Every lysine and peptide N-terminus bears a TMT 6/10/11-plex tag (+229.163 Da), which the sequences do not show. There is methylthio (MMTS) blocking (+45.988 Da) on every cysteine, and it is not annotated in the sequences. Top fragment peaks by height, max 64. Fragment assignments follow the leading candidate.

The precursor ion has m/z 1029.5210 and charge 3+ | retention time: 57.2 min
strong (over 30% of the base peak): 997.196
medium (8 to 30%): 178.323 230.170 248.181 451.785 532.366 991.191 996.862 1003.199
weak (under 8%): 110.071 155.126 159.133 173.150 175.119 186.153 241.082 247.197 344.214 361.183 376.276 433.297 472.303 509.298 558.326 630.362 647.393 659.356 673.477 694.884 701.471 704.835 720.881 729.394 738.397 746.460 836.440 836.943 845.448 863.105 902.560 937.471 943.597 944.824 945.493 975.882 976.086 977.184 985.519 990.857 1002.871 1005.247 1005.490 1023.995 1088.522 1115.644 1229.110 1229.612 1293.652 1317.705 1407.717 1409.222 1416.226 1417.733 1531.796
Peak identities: prec-H3PO4(3+) 996.86, cleaved tag 230.17, y3 532.37, y6(2+) 451.79, y1 376.28, y13-H3PO4(2+) 13C 836.94, b6 1115.64, y15-H3PO4(2+) 937.47, y11-H3PO4(2+) 729.39, y13-H3PO4(2+) 836.44, y7(2+) 509.30, b8 1317.71, b4 943.60, b8(2+) 659.36, b2 701.47, y10(2+) 694.88, y9(2+) 630.36, b1 344.21, y5 746.46, y4 647.39, b4(2+) 472.30, b18-H3PO4(2+) 1229.11, a2 673.48, y6 902.56, b10 1531.80, b6(2+) 558.33
Best candidate: NKLEGDSDVDS(+79.97)ELEDRVDGVK (prob. 99%)
Chemical formula: C118[13C]12H216N30[15N]3O50P
Theoretical neutral mass: 3085.5425 Da
Mass error: -0.4 ppm
Protein's organism: Mus musculus
Residues whose order the peaks leave open: L3-E4, G5-D6, S7-D8, V9-D10, L13-E14, G19-V20

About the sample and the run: The material is from Mus musculus. Tissue proteins extracted, trypsin digested, TMT 10-plex labeled and pooled; acetyl-lysine immunoaffinity enrichment, then TiO2 phosphopeptide enrichment of flow-through; 2D nanoLC-MS/MS on Dionex UltiMate 3000 with Orbitrap Fusion Lumos, MS2 quantification. Sample conditions: strain: C57BL/6J; material: quadriceps muscle; extract: TiO2 phosphopeptide enrichment (acetyl-lysine flow-through); sex: male; mixed groups: young, aged, aged + Corylin, pooled reference. enzyme=trypsin. The spectra were recorded on Orbitrap Fusion Lumos.